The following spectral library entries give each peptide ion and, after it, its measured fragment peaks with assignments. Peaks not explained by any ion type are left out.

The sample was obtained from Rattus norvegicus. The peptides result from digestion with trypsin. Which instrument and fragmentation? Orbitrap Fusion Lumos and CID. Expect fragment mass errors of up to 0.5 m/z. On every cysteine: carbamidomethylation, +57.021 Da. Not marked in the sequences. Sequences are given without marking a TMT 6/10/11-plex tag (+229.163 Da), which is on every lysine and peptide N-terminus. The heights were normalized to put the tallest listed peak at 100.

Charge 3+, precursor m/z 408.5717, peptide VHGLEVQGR
383.34[100] b5^2,588.28[70] y5,459.22[52] y4,402.78[46] prec-H2O^3,318.83[45] b4^2,262.27[43] b3^2,466.26[34] b2,360.15[33] y3,233.84[28] b2^2,523.28[28] b3
589.22[26] y5+i,432.92[21] b6^2,232.13[14] y2,460.19[13] y4+i,524.25[10] b3+i,329.20[9] b1,496.95[9] b7^2,758.40[8] y7,467.21[8] b2+i,361.16[7] y3+i
636.33[6] b4,230.23[6] y4^2,701.37[5] y6,379.77[4] y7^2,759.33[4] y7+i,765.36[4] b5,637.34[3] b4+i,702.39[3] y6+i,351.30[3] y6^2,175.12[3] y1
438.27[2] a2,766.28[2] b5+i
Confidence: 99%

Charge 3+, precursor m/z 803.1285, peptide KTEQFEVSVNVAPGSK
895.97[100] b12^2,617.36[76] y4,860.36[72] y14^2 or b11^2,688.41[37] y5,744.99[25] b9-H2O^2,811.02[24] b10^2,660.99[16] b7^2,753.98[15] b9^2,901.54[15] y7,704.30[14] b8^2
611.26[12] b6^2,695.38[8] b8-H2O^2,618.33[8] y4+i,787.43[7] y6,689.38[6] y5+i,1087.71[5] y9,520.37[4] y3,788.36[4] y6+i,944.75[3] b13^2,463.30[3] y2
1000.62[3] y8,376.32[3] y1,599.39[3] y4-H2O,1320.73[3] b7,964.15[2] b14-H2O^2,902.45[2] y7+i,973.15[2] b14^2,1506.84[2] b9,1001.49[2] y8+i
Confidence: 99%

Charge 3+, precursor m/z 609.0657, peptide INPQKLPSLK
576.72[100] b6^2,673.42[60] y4,684.97[52] y8^2,741.98[38] y9^2,520.43[34] b5^2,603.31[28] prec-H2O^3,376.21[20] y1,457.26[18] b2,674.35[18] y4+i,343.16[16] b1
668.73[11] b8^2,725.61[9] b9^2,559.33[9] y3-NH3,572.22[7] y6^2
Confidence: 99%